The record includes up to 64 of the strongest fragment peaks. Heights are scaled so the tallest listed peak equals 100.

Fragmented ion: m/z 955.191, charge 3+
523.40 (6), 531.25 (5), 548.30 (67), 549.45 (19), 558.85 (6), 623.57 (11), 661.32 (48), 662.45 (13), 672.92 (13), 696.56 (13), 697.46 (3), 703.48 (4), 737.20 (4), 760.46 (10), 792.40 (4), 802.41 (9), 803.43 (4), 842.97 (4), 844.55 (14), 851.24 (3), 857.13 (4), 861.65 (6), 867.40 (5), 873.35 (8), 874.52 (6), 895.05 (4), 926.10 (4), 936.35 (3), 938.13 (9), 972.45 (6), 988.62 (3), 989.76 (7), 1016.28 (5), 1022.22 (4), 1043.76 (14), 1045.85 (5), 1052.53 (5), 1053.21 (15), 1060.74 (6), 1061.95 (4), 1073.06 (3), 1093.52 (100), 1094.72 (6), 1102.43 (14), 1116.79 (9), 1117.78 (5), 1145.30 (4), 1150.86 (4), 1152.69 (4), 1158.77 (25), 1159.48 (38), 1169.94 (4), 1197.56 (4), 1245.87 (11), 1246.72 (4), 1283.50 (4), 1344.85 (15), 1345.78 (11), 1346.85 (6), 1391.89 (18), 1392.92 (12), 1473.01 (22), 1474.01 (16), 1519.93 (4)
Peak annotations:
b19-H2O++ 1093.52
y4 548.30
y5 661.32
b20++ 1158.77
b12 1473.01
y4 13C 549.45
y12 1391.89
b12 13C 1474.01
b11 1344.85
y7-NH3 844.55
b19++ 1102.43
b18-H2O++ or y9-NH3 1043.76
y5 13C 662.45
y12++ 696.56
y12 13C 1392.92
b10 1245.87
b10++ 623.57
b11 13C 1345.78
y6 or y13++ 760.46
b9 1116.79
b5 802.41
b16++ 938.13
y8 989.76
y7 861.65
y9 1060.74
b9 13C 1117.78
b8 1045.85
b12++ 737.20
y13 1519.93
b10 13C 1246.72
b4 703.48
b5 13C 803.43
b7 988.62
Peptide: (+229.16)-VVQFVAN(+0.98)GAEVQPYAAQTVLPYLR
Chance of being right: 0.90
Chemical formula: C130[13C]4H208N31[15N]O37; Theoretical neutral mass: 2862.5483 Da; Matched intensity: 73%; Bond coverage: 13 of 23; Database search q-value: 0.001; Observed mass: 2862.551 Da; Order not shown by the fragments: V1-F4, A6-N7, P13-A15, T18-V19, P21-R24

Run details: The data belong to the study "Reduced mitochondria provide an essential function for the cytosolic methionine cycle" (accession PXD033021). Sample: Paratrimastix pyriformis. Sample conditions: material: cells; tmt channels: differential centrifugation subcellular fractions (LOPIT). Digestion protease: trypsin. Measured on Orbitrap Fusion (CID). Low-resolution MS/MS; allow 0.5 m/z on fragment masses.